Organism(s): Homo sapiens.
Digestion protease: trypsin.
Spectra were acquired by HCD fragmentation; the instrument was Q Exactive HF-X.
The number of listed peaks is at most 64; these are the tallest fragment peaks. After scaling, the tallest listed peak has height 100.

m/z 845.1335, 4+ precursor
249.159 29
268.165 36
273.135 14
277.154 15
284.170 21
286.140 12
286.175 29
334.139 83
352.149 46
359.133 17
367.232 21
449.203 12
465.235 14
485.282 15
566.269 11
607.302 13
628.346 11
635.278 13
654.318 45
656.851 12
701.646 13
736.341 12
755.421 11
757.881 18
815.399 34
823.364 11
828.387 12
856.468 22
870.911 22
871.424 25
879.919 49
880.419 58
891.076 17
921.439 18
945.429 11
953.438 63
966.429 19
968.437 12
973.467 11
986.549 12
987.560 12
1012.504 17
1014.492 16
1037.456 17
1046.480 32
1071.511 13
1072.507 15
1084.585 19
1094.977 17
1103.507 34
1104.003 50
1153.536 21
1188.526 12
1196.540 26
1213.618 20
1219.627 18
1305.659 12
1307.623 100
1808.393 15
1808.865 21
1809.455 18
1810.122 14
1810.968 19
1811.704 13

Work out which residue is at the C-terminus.
K, that is, lysine.

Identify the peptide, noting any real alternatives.
- STYLGDWYSVNWM[Oxidation]EDSDVEDLTKETLHK | very high, 99%

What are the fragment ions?
m/z 334.139: b3-18
m/z 953.438: y16^2
m/z 880.419: y15^2 13C
m/z 1104.003: y18^2 13C
m/z 879.919: y15^2
m/z 352.149: b3
m/z 1103.507: y18^2
m/z 815.399: y14^2
m/z 1046.480: y17^2
m/z 1196.540: y20^2
m/z 871.424: y15-17^2
m/z 870.911: y15-18^2
m/z 284.170: y2
m/z 1084.585: y9
m/z 921.439: y16-64^2
m/z 757.881: y13^2
m/z 359.133: int GDW
m/z 1037.456: y17-18^2
m/z 1094.977: y18-17^2
m/z 485.282: y8^2
m/z 465.235: b4
m/z 286.140: int LGD
m/z 449.203: int YLGD
m/z 656.851: y11^2
m/z 823.364: b7

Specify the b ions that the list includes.
b3, b4 and b7.